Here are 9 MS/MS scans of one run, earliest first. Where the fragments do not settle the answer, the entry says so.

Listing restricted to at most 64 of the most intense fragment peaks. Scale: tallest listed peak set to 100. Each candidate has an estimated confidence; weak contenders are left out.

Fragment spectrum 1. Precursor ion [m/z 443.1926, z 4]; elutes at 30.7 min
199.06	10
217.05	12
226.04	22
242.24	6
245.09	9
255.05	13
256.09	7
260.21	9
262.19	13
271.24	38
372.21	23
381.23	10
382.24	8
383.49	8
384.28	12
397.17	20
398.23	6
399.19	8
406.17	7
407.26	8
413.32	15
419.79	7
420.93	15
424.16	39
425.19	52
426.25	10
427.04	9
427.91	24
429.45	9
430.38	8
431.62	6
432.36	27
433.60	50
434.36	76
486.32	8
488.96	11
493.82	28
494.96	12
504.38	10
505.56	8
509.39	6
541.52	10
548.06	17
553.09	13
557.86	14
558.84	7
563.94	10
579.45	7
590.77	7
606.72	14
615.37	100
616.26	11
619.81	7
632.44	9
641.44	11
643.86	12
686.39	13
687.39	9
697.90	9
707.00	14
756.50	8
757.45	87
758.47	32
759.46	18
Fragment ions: 217.05 [a2+], 242.24 [y2-H2O+], 245.09 [b2+], 260.21 [y2+], 271.24 [y5++], 397.17 [y3+], 398.23 [y3+ isotope], 493.82 [b8++], 509.39 [y13+++], 557.86 [b9++], 590.77 [y10++], 615.37 [b10++], 641.44 [y11++], 643.86 [b11++], 707.00 [y12++]
Proposed peptide: IMIMTDQDQDGSHIK + a calcium ion in place of two protons (+37.947 Da) (site open) (probable)

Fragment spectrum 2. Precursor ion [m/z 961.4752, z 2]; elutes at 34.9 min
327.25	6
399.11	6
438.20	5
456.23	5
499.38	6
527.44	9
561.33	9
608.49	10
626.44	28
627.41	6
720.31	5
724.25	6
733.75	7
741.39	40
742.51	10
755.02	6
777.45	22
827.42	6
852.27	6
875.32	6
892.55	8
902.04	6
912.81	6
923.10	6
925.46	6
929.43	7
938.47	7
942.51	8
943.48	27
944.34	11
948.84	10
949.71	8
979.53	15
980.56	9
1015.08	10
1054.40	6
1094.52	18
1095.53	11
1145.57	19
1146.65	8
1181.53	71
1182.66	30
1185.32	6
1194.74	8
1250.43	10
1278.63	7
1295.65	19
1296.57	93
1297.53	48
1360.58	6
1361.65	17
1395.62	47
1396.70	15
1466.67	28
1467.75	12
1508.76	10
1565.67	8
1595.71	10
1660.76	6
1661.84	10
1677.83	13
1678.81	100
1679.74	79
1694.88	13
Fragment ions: 327.25 [b3+], 438.20 [b4-H2O+], 456.23 [b4+], 499.38 [a5+], 527.44 [b5+], 561.33 [y5+], 608.49 [b6-H2O+], 626.44 [b6+], 627.41 [b6+ isotope], 741.39 [b7+], 742.51 [b7+ isotope], 755.02 [b14++], 777.45 [y7+], 892.55 [y8+], 925.46 [b9-H2O+], 943.48 [b9+], 944.34 [b9+ isotope], 979.53 [y9+], 980.56 [y9+ isotope], 1094.52 [y10+], 1095.53 [y10+ isotope], 1145.57 [b11+], 1146.65 [b11+ isotope], 1181.53 [y11+], 1182.66 [y11+ isotope], 1278.63 [y12-H2O+], 1296.57 [y12+], 1297.53 [y12+ isotope], 1361.65 [b13+], 1395.62 [y13+], 1396.70 [y13+ isotope], 1466.67 [y14+], 1467.75 [y14+ isotope], 1508.76 [b14+], 1565.67 [b15+], 1595.71 [y15+], 1660.76 [b16-H2O+], 1661.84 [b16-NH3+], 1677.83 [y16-NH3+], 1678.81 [b16+], 1679.74 [b16+ isotope], 1694.88 [y16+]
Proposed peptide: KVVEAVN(deam)SDSDSEFGIPK (confident)
Molecular formula: C83H132N20O32 | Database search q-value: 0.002 | Order taken from the database: K1-V2, S12-E13, P17-K18

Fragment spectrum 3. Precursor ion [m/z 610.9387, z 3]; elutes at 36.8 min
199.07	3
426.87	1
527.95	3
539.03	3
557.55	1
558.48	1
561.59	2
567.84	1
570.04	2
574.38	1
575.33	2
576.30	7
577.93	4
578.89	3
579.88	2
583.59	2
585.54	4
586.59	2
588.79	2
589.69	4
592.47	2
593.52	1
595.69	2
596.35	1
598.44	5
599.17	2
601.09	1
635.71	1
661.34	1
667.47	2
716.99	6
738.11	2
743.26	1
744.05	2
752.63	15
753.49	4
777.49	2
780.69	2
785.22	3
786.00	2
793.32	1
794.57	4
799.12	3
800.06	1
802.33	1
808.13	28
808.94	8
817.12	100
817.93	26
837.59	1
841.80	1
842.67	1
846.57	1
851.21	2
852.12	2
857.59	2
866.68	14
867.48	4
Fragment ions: 199.07 [b2+], 716.99 [y13++], 752.63 [y14++], 794.57 [b15++], 808.13 [y15-H2O++ or y15-NH3++], 817.12 [y15++], 852.12 [b8+], 866.68 [y16++]
Proposed peptide: VVEAVNSDSDSEFGIPK, carrying a calcium ion in place of two protons (+37.947 Da) at an undetermined site (probable)

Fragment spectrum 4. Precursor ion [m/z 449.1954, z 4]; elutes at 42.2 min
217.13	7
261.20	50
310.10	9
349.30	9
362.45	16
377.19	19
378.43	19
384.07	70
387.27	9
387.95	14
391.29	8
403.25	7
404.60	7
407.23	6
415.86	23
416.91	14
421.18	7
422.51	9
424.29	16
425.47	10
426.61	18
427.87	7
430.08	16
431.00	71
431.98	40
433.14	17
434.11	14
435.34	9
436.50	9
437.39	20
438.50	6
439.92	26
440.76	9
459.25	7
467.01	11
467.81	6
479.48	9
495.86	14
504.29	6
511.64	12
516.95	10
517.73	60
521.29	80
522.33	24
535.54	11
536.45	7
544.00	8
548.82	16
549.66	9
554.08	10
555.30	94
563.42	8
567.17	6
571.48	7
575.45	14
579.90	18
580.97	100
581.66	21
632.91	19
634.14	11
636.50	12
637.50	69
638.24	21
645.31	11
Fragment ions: none
Proposed peptide: not identified

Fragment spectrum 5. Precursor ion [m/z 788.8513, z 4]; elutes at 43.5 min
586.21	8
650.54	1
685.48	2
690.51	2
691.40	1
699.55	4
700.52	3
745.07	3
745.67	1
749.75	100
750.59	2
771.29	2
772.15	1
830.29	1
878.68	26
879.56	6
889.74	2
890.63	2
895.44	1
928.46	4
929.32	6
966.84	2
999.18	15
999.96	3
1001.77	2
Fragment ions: 878.68 [y16++], 928.46 [y8+], 999.18 [y27+++]
Proposed peptide: ASPITNDGEDEFVPSDGLDKDEYTFSPGK plus a sodium ion in place of a proton (+21.982 Da), site not determined (possible)

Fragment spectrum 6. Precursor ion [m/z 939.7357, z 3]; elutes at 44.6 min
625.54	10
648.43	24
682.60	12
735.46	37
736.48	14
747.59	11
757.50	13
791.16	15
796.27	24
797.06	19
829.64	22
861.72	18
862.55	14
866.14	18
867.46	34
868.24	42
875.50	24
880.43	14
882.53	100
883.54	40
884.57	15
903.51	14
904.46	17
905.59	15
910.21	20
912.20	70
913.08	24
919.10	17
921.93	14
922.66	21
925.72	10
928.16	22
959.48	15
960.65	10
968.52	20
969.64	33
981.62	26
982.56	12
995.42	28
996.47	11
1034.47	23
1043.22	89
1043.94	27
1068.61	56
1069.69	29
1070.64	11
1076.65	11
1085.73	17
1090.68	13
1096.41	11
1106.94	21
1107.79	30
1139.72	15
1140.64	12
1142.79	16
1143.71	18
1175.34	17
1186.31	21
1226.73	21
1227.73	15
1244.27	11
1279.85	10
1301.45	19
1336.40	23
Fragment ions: 648.43 [y6+], 682.60 [y13++], 735.46 [y7+], 736.48 [y7+ isotope], 796.27 [b14++], 875.50 [b16++], 880.43 [b8+], 882.53 [y8+], 883.54 [y8+ isotope], 912.20 [y17++], 919.10 [b17++], 968.52 [b18++], 969.64 [y18++], 981.62 [y9+], 982.56 [y9+ isotope], 995.42 [b9+], 996.47 [b9+ isotope], 1043.22 [y19++], 1068.61 [y10+], 1069.69 [y10+ isotope], 1085.73 [b20++], 1139.72 [y11+], 1140.64 [y11+ isotope], 1142.79 [y21++], 1186.31 [y22++], 1226.73 [y12+], 1227.73 [y12+ isotope], 1279.85 [b24++]
Proposed peptide: SEDDSAKFDSNEEDSASVFSPSFGLK and a sodium ion in place of a proton (+21.982 Da), position not fixed by the fragments (probable)

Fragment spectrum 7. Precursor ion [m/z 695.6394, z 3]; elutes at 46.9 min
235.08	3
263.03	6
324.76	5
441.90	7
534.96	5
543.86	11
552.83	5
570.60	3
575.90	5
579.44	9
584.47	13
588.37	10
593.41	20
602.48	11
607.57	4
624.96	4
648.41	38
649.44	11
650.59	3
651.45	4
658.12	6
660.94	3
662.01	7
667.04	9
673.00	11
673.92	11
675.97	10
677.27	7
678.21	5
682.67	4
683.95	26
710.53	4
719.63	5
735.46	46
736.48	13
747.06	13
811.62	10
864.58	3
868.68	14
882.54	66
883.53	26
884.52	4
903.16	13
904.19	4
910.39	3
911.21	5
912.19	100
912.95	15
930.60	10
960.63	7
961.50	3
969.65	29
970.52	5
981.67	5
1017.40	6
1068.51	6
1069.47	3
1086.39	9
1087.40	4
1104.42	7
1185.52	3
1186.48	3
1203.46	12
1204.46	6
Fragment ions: none
Proposed peptide: none found

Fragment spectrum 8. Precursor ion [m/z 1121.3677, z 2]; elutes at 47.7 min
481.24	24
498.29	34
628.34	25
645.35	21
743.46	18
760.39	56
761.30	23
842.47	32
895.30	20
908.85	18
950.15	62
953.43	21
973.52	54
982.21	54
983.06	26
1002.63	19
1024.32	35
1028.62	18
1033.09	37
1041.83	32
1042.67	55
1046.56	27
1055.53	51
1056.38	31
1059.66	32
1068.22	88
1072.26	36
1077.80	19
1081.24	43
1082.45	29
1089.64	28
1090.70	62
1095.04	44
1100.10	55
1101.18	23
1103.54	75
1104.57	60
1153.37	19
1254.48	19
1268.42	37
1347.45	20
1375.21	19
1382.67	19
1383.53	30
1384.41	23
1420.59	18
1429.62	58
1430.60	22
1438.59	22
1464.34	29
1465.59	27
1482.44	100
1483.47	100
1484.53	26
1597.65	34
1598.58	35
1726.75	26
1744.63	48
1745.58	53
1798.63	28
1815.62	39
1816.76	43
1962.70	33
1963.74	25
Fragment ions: none
Proposed peptide: not identified

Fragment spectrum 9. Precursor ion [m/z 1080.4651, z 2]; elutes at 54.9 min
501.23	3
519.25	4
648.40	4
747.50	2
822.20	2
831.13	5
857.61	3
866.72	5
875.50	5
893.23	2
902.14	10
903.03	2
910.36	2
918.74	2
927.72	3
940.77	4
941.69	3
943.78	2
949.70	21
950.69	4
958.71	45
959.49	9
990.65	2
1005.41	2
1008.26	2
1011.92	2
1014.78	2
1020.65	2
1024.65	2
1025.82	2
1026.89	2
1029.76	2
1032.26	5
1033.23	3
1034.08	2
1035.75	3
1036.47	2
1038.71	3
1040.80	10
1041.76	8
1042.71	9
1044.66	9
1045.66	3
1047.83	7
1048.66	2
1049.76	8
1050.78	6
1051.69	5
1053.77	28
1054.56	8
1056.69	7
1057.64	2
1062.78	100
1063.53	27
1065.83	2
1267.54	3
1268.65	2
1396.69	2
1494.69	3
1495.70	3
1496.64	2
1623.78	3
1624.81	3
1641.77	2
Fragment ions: 501.23 [y4-H2O+], 519.25 [y4+], 648.40 [y5+], 747.50 [y6+], 831.13 [y13++], 902.14 [y15++], 949.70 [y16-H2O++], 958.71 [y16++], 1494.69 [b13-H2O+], 1623.78 [b14-H2O+], 1641.77 [b14+]
Proposed peptide: EDLAAFVEELDKVESQER with an iron(III) ion in place of three protons (+52.911 Da) (unlocalised) (probable)

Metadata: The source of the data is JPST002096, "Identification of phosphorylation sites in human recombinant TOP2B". Material from Homo sapiens was analysed. The study asks how ERK1 and ERK2 regulate TOP2B during immediate early gene transcription. Recombinant deubiquitinated human TOP2B purified from HEK293 cells was phosphorylated in vitro by ERK1 or ERK2 forms, or given kinase storage buffer only, and the TOP2B gel band was analysed to map phosphorylation sites. In vitro kinase assay, SDS-PAGE, TOP2B band excised; in-gel reduction (TCEP), alkylation (iodoacetamide), trypsin digestion; nano C18 LC, 60 min gradient; LTQ-Orbitrap Velos Pro, positive mode, top-10 data-dependent CID; Mascot phosphosite search. Recorded for this sample: strain: HEK293 (protein source); material: recombinant deubiquitinated TOP2B protein, gel band; treatment: ERK2 kinase; method: nano C18 LC-MS/MS, LTQ-Orbitrap Velos Pro, CID top-10. The protease here was trypsin. Fragment ions were generated by CID. Fragments were measured at unit resolution, so match them within 0.5 m/z.